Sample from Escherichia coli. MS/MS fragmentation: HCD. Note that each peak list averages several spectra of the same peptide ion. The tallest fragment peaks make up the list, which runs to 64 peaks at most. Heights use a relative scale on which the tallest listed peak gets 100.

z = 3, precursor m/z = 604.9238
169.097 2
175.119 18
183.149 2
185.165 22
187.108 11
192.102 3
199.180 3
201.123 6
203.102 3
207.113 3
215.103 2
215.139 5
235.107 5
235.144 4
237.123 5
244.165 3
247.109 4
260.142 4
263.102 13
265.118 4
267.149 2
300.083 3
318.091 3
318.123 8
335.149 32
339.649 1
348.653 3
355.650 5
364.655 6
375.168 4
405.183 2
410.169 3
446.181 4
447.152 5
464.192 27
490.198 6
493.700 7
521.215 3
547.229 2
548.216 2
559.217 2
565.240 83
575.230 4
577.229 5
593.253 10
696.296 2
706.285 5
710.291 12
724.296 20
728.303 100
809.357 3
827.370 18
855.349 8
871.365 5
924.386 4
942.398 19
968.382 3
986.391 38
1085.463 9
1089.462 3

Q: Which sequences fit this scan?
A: MKDDSFFDVYTEC[Carbamidomethyl]R
Confidence in the match: near certain
Other possibilities: none in contention

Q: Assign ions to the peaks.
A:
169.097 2 ?
175.119 18 y1+
183.149 2 ?
185.165 22 ?
187.108 11 internal DV-CO
192.102 3 ?
199.180 3 ?
201.123 6 ?
203.102 3 ?
207.113 3 internal SF-CO
215.103 2 internal DV
215.139 5 ?
235.107 5 internal SF
235.144 4 ?
237.123 5 internal YT-CO
244.165 3 ?
247.109 4 internal YT-H2O
260.142 4 b2+
263.102 13 internal FD
265.118 4 internal YT
267.149 2 ?
300.083 3 internal DDS-H2O
318.091 3 internal DDS
318.123 8 y2-NH3+
335.149 32 y2+
339.649 1 ?
348.653 3 ?
355.650 5 y5-H2O++
364.655 6 y5++
375.168 4 b3+
405.183 2 y6-H2O++
410.169 3 internal FFD
446.181 4 y3-H2O+
447.152 5 ?
464.192 27 y3+
490.198 6 b4+
493.700 7 b8++
521.215 3 ?
547.229 2 y4-H2O+
548.216 2 y4-NH3+
559.217 2 b5-H2O+
565.240 83 y4+
575.230 4 ?
577.229 5 b5+
593.253 10 ?
696.296 2 a6+
706.285 5 b6-H2O+
710.291 12 y5-H2O+
724.296 20 b6+
728.303 100 y5+
809.357 3 y6-H2O+
827.370 18 y6+
855.349 8 ?
871.365 5 b7+
924.386 4 y7-H2O+
942.398 19 y7+
968.382 3 b8-H2O+
986.391 38 b8+
1085.463 9 b9+
1089.462 3 y8+

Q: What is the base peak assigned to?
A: You are looking at y5+ at m/z 728.303, which corresponds to the last 5 residues (YTECR), charge 1+.